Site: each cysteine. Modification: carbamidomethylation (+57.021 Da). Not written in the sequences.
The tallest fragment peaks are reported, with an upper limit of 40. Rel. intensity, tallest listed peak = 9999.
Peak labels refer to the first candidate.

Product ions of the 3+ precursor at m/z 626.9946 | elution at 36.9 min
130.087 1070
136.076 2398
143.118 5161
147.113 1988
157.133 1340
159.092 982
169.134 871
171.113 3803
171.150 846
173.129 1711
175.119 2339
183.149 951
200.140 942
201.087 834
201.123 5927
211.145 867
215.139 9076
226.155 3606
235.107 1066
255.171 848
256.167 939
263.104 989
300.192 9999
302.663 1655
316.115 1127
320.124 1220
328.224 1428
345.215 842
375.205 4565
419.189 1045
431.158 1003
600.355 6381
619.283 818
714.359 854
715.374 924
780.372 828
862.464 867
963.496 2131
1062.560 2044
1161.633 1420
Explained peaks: y(1)+ (147.11), y(3)+ (375.21), y(5)+ (600.36), y(6)+ (715.37), y(7)+ (862.46), y(8)+ (963.50), y(9)+ (1062.56), y(10)+ (1161.63), b(2)+ (171.11), b(6)+ (619.28), y(1)-NH3+ (130.09), a(2)+ (143.12), internal GVV (256.17), internal VVT (300.19), internal AED (316.12), internal DFG (320.12), internal DFGV (419.19)
Candidate: VAEDFGVVVTFDPKPMK (0.99)
Molecular formula: C87H135N19O25S | Mass error: +1.2 ppm | Intensity explained: 52% | Backbone bonds with an ion: 10 of 16 | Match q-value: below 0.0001 | Protein match: Glutamine synthetase (EmuJ_000959900, A0A068YI65) | Residues: 230-246

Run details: The sample material stems from Echinococcus multilocularis. Cleaved with trypsin. Fragmentation mode: HCD.